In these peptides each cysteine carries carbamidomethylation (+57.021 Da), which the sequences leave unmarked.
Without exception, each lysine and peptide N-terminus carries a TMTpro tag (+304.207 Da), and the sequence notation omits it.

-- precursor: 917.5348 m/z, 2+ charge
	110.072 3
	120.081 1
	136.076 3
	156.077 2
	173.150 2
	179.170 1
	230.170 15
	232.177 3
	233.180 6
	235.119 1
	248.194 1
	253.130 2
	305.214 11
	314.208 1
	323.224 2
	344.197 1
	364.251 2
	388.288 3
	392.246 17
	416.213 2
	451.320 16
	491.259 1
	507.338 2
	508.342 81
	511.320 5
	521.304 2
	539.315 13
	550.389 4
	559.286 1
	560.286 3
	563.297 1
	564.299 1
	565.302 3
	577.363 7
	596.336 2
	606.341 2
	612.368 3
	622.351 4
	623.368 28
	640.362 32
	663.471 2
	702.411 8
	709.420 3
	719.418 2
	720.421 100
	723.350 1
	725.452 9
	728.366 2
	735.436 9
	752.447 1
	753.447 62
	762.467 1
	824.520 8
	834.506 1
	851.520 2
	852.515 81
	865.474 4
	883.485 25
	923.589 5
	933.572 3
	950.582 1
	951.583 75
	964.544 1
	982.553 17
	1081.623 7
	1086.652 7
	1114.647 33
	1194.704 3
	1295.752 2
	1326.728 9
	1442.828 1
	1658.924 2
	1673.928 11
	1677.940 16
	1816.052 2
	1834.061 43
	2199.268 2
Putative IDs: {"SFTLVVYPN[+0.9840]GK": "99%"}
Elemental formula: C74[13C]14H138N14[15N]4O23
Mass error: +0.9 ppm
Matched intensity: 85%
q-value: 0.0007
From protein: Carnitine O-palmitoyltransferase 1, muscle isoform (CPT1B, A0A9F2REA5)
Position in protein: 456-466
Precursor neutral mass: 1833.055 Da
Assignments: imm(F) (120.08), imm(Y) (136.08), whole tag (305.21), internal TLV (314.21), a(1) (364.25), b(1) (392.25), y(1) (451.32), y(2) (508.34), a(2) (511.32), b(2)-H2O (521.30), b(2) (539.32), y(3)-NH3 (606.34), a(3) (612.37), b(3)-H2O (622.35), y(3) (623.37), b(3) (640.36), y(4)-H2O (702.41), y(4) (720.42), a(4) (725.45), b(4)-H2O (735.44), b(4) (753.45), a(5) (824.52), b(5)-H2O (834.51), b(5) (852.52), y(5) (883.49), a(6) (923.59), b(6)-H2O (933.57), b(6) (951.58), y(6) (982.55), y(7) (1081.62), a(7) (1086.65), b(7) (1114.65), y(8) (1194.70), y(9) (1295.75), b(9) (1326.73), y(10) (1442.83), precursor (1834.06)

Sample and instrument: The analysed material came from Python bivittatus. Experimental condition: material: heart ventricle tissue; mixed: pooled feeding timepoints (TMT multiplex). Proteolysis was carried out with trypsin. Data were collected on Q Exactive HF-X. The software merged each recognised isotope cluster into one peak at charge 1.